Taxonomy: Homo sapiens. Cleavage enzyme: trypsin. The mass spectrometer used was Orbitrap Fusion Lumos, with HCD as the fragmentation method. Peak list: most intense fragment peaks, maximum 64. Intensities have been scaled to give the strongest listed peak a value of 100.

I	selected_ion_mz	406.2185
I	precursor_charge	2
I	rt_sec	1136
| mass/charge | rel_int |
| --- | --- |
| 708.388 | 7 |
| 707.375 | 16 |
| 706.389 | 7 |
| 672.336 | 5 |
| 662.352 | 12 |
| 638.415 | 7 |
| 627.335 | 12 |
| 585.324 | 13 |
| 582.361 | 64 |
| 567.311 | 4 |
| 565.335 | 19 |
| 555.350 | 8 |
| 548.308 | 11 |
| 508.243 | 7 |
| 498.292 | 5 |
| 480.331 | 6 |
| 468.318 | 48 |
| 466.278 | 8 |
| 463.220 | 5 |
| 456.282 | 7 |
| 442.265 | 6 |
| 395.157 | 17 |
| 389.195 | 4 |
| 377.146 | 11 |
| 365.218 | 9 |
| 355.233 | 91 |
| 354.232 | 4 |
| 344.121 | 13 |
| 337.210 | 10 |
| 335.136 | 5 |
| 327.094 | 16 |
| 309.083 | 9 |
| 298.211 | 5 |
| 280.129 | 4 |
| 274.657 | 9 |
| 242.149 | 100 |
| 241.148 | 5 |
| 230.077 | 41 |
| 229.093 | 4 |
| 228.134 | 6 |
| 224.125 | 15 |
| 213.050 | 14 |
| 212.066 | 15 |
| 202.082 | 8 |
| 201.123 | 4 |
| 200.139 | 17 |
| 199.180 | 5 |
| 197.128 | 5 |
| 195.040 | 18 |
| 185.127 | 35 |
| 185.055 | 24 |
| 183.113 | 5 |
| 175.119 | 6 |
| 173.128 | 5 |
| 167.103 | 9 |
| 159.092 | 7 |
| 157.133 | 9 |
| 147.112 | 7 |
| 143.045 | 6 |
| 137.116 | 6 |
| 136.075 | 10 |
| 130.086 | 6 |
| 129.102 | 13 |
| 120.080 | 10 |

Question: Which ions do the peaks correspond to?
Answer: y2+ (242.149), y3+ (355.233), y5+ (582.361), y4+ (468.318), b2+ (230.077), y1+ (185.127), y5-NH3+ (565.335), internal NL-CO (200.139), b3-NH3+ (327.094), b2-H2O+ (212.066), b2-NH3+ (213.050), b3+ (344.121), a2+ (202.082), internal NL (228.134), internal NN (229.093)

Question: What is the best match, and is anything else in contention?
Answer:
- DNNLLGR(+10) (confidence 0.99)

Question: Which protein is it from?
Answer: Heat shock 70 kDa protein 1-like (HSPA1L, P34931), residues 454 to 460; the same sequence is also encoded elsewhere (other genes: 2).

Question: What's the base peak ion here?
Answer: What appears at m/z 242.149 is y2+, namely the last 2 residues (GR), charge 1+.

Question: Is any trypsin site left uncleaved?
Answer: Missed sites: 0.